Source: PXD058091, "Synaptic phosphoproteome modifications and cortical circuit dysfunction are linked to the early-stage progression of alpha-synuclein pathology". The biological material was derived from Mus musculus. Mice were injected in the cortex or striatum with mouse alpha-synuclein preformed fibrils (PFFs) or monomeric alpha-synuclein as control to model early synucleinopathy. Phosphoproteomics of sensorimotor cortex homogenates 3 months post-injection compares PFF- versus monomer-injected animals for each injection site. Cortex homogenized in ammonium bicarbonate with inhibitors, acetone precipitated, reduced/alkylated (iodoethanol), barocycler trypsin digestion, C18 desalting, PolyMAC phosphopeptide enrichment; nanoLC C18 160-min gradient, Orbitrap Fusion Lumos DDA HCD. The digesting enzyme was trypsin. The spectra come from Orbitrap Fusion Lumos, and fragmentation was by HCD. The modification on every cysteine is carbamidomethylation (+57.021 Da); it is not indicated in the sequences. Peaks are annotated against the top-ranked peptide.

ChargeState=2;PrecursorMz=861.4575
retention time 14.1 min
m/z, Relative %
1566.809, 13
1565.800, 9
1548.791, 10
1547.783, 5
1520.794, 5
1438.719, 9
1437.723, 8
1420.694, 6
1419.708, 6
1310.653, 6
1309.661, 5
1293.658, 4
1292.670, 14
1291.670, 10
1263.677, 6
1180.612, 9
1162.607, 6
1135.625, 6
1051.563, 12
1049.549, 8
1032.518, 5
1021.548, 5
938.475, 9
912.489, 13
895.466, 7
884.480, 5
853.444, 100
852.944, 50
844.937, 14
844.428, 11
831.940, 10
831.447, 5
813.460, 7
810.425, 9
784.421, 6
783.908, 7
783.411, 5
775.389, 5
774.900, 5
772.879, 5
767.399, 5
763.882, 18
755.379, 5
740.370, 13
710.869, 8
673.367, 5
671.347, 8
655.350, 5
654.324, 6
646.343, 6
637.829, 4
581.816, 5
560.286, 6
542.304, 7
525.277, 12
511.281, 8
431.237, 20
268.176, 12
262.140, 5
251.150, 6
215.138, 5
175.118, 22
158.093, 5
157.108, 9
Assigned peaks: y1 +R 175.118, y3 +QQ 431.237, y4 +E 560.286, y5 +L 673.367, y6 +H 810.425, y7 +Q 938.475, y8 +L 1051.563, y9 +E 1180.612, y10 +E 1309.661, y11 +Q 1437.723, y12 +K 1565.800, y12^2+ 783.411, b4 542.304, b5 +E 671.347, b6 +L 784.421, b7 +Q 912.489, b8 +H 1049.549, b8^2+ 525.277, b9^2+ +L 581.816, b10 +E 1291.670, b10^2+ 646.343, b11 +Q 1419.708, b12 +Q 1547.783, y1-H2O 157.108, y1-NH3 158.093, y5-H2O 655.350, y9-H2O 1162.607, y11-NH3 1420.694, y12-NH3 1548.791, y12-NH3^2+ 774.900, b2-NH3 268.176, b5-NH3 654.324, b6-NH3 767.399, b7-NH3 895.466, b8-NH3 1032.518, b10-NH3^2+ 637.829, a8 1021.548, a10 1263.677, precursor-NH3^2+ 852.944, int(HL) 251.150, y12^2+ isotope 783.908, precursor-NH3^2+ isotope 853.444, b10 isotope 1292.670, y10 isotope 1310.653, y11 isotope 1438.719, y12 isotope 1566.809
Candidates: {"RKQEELQHLEQQR": "99%"}
Formula: C71H120N26O24
Monoisotopic mass: 1720.8969 Da
Precursor mass error: +2.1 ppm
Bond coverage: 12 of 12
From protein: Plectin (Plec, Q9QXS1)
Taxon: Mus musculus
Order not shown by the fragments: none